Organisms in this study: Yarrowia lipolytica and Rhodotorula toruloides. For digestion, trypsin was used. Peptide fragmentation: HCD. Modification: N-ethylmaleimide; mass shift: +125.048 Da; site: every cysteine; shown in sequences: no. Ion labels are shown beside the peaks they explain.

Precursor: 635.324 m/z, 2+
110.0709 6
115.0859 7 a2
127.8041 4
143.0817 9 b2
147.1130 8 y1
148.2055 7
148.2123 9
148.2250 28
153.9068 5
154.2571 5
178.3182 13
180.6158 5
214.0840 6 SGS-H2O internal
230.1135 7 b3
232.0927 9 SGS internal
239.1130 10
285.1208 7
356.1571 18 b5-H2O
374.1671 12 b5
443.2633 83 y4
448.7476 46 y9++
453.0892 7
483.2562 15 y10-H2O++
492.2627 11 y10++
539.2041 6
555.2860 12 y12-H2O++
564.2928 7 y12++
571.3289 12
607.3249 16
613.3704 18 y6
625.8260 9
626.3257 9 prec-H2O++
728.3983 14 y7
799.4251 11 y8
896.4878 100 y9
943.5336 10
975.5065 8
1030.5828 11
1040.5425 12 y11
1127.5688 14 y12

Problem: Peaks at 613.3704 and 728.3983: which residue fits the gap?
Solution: The match is asparagine (N) with deamidation: gap 115.0279, residue mass 115.0269.

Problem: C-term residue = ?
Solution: Lysine, written K.

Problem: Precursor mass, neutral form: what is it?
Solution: Subtract 1.00728 from the m/z and multiply the result by 2: 1268.633 Da.

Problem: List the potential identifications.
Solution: AASGSPAN(+0.98)GIPQAK
Reliability: almost certain

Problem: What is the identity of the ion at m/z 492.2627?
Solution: The identity of the m/z 492.2627 peak is y10++: the last 10 residues (SPANGIPQAK), charge 2+.

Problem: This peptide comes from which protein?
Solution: BY PROTMAP: gi|647403466|emb|CDR49580.1| RHTO0S28e00892g1_1 [Rhodosporidium toruloides] (FGENESH: predicted gene_5.225, A0A0K3CAR3, Rhodotorula toruloides), residues 516 to 529.

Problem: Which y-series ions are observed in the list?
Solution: y1, y4, y6, y7, y8, y9, y10, y11 and y12.